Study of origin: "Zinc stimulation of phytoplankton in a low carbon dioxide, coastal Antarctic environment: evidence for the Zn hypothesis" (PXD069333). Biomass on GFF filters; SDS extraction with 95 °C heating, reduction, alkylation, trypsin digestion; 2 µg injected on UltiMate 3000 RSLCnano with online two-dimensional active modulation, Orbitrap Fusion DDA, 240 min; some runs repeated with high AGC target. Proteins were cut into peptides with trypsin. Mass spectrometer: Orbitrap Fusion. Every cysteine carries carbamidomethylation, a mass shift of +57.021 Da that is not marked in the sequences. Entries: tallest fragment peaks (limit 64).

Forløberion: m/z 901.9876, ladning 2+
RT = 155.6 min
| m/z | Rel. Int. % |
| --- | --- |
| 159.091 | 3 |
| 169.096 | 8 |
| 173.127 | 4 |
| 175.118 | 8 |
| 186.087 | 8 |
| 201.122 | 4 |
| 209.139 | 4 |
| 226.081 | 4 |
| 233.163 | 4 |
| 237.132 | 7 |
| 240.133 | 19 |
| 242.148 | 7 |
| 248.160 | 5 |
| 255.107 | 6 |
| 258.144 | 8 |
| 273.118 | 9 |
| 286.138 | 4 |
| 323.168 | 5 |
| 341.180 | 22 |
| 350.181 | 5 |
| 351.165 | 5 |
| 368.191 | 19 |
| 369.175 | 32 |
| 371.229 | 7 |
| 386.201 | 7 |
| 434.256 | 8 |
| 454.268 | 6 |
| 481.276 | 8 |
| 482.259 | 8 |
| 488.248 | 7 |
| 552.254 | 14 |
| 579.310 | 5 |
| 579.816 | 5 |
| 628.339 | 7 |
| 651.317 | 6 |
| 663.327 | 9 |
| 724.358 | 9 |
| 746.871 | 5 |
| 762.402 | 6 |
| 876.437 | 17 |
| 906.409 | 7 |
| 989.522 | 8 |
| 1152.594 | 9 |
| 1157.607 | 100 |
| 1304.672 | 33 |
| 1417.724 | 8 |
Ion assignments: 248.160 -> y2; 434.256 -> y4; 663.327 -> y6; 762.402 -> y7; 876.437 -> y8; 989.522 -> y9; 1157.607 -> y11; 579.310 -> y11^2; 1304.672 -> y12; 273.118 -> b3; 386.201 -> b4; 255.107 -> b3-H2O; 368.191 -> b4-H2O; 369.175 -> b4-NH3; 481.276 -> b5-H2O; 482.259 -> b5-NH3; 628.339 -> b6-H2O; 169.096 -> PA internal; 173.127 -> VT-CO internal; 201.122 -> VT internal; 579.816 -> y11^2 isotope
Putative peptide: NGTLLFPAINVNDSVTK (confidence 0.99)
Modifications: none | Chemical formula: C80H131N21O26 | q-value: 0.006 | Neutral mass: 1801.961 Da | Peptide ends: one end was not made by the enzyme | Order not shown by the fragments: N1-T3, P7-A8, N12-D13, S14-V15, T16-K17